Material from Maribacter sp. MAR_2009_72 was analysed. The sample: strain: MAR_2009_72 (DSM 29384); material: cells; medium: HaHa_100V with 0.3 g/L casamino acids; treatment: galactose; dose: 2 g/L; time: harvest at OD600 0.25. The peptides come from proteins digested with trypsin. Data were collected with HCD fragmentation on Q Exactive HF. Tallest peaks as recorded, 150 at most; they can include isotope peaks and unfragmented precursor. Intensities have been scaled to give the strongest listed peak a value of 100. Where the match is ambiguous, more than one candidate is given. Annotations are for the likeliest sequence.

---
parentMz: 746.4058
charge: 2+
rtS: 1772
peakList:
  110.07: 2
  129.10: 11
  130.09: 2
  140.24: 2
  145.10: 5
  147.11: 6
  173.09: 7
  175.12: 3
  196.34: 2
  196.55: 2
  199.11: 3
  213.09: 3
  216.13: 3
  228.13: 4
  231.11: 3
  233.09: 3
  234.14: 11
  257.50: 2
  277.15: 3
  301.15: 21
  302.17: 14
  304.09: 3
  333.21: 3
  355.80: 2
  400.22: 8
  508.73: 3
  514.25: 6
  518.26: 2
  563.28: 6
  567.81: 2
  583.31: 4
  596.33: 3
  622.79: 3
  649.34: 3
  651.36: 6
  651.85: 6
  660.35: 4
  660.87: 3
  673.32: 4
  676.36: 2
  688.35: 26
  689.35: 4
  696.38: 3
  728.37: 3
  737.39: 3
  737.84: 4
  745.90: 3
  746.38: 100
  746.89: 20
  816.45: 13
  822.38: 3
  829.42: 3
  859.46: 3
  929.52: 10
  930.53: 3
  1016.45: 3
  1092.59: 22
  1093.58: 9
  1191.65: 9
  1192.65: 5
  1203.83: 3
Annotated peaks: 147.11 is y_1 +K; 234.14 is y_2 +S; 333.21 is y_3 +V; 688.35 is y_6 +PEE; 816.45 is y_7 +K; 929.52 is y_8 +L; 1092.59 is y_9 +Y; 1191.65 is y_10 +V; 596.33 is y_10++; 660.35 is y_11++ +Q; 173.09 is b_2 +TA; 301.15 is b_3 +Q; 400.22 is b_4 +V; 563.28 is b_5 +Y; 676.36 is b_6 +L; 129.10 is y_1-H2O; 130.09 is y_1-NH3; 216.13 is y_2-H2O; 651.36 is y_11-H2O++; 651.85 is y_11-NH3++; 145.10 is a_2; 737.39 is parent-H2O++; 228.13 is int. QV; 277.15 is int. YL; 689.35 is y_6 M+1; 1192.65 is y_10 M+1
First choice: TAQVYLKPEEVSK
Match probability: 99%
Alternatives: none
Molecular formula: C67H110N16O22; Monoisotopic mass: 1490.7981 Da; Precursor error: -0.7 ppm; Explained intensity: 47%; Bond coverage: 9 of 12